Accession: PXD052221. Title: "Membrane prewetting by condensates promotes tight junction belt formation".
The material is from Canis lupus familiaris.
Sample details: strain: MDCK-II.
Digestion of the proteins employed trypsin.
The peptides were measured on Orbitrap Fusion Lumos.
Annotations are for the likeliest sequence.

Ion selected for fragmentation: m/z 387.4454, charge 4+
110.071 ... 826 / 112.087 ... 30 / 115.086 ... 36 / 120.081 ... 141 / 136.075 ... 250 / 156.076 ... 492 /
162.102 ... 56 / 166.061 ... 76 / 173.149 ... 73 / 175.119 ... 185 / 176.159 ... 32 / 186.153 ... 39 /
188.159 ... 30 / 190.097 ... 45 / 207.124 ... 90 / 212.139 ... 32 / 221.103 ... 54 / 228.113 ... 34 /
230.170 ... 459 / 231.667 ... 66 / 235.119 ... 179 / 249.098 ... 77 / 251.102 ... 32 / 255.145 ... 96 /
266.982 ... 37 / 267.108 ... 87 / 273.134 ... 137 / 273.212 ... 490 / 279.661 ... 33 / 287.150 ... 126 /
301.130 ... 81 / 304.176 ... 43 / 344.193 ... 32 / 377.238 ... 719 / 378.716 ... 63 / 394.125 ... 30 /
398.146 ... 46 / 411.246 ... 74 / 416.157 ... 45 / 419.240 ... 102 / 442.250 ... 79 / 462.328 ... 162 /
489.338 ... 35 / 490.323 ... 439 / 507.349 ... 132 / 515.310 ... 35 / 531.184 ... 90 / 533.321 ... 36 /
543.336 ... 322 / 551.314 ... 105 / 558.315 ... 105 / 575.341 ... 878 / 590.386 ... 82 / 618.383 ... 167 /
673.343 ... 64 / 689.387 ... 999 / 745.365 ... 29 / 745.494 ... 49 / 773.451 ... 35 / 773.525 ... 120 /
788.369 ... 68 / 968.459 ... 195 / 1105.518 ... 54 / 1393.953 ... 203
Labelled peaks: 175.119 (y1); 575.341 (y4); 968.459 (y7); 1105.518 (y8); 442.250 (b2); 255.145 (y2-NH3); 411.246 (y3-NH3); 558.315 (y4-NH3); 279.661 (y4-NH3++); 673.343 (y5-NH3); 788.369 (y6-NH3); 551.314 (a3); 394.125 (internal-YDD); 416.157 (internal-HYD); 531.184 (internal-HYDD); 110.071 (immonium H); 112.087 (immonium R-NH3); 120.081 (immonium F); 136.075 (immonium Y); 230.170 (cleaved tag)
Likeliest peptide: [TMT6plex]-DPHYDDFRPR
Certainty: 90%
Modified residues: a TMT 6/10/11-plex tag on the N-terminus; Precursor mass error: -0.2 ppm; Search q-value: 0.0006; Source protein: Lipolysis stimulated lipoprotein receptor (LSR, A0A8C0PXZ6); Location: 496-505; Organism: Canis lupus